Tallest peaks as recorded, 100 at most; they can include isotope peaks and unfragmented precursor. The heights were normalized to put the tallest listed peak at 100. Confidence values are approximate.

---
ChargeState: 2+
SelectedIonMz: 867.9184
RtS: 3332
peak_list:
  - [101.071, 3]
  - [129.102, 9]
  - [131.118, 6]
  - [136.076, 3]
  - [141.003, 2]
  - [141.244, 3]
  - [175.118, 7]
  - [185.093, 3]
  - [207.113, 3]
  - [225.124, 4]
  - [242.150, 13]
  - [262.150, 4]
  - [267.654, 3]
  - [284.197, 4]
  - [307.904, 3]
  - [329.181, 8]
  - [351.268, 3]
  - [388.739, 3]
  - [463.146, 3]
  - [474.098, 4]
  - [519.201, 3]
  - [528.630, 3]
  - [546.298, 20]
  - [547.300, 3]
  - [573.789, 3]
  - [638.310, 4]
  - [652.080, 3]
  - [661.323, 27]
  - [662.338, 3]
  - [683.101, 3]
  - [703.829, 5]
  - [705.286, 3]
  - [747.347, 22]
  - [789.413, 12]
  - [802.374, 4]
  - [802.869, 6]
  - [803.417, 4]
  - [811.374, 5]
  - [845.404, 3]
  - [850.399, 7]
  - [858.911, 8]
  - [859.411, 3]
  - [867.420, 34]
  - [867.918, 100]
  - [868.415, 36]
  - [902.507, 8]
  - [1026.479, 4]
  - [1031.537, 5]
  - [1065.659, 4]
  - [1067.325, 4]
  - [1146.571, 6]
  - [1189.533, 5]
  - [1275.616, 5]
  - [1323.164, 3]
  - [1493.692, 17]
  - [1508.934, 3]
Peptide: LQSMEDELKN[+0.9840]GNLSR (confidence 99%)
Modified residues: deamidation on N10 | Precursor mass error: -1.8 ppm | Bond coverage: 12 of 14 | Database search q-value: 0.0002 | Measured neutral mass: 1733.822 Da | Stretches of unproven order: G11-L13
Matched peaks: 867.918 prec++; 868.415 prec++ 13C; 661.323 y6; 747.347 y13++; 546.298 y5; 1493.692 y13; 242.150 b2; 789.413 y7; 902.507 y8; 858.911 prec-H2O++; 329.181 b3; 175.118 y1; 1146.571 y10; 802.869 y14-NH3++; 1189.533 b10; 1275.616 y11; 811.374 y14++; 703.829 y12++; 1031.537 y9; 262.150 y2; 802.374 y14-H2O++; 638.310 y11++; 225.124 b2-NH3; 859.411 prec-H2O++ 13C; 101.071 Imm-Q; 573.789 y10++; 547.300 y5 13C; 463.146 internal-SMED

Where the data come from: The sample is from Marchantia polymorpha. Conditions of this sample: run type: fraction series; material: thallus with rhizoids; pooled conditions: Tak-1, Tak-2, Mpfer-1, Mpmri-1; extract: strong cation exchange fractionation; fraction: SCX fraction 6. Protein cleavage by trypsin. Fragmentation by HCD; spectra measured on Q Exactive Plus.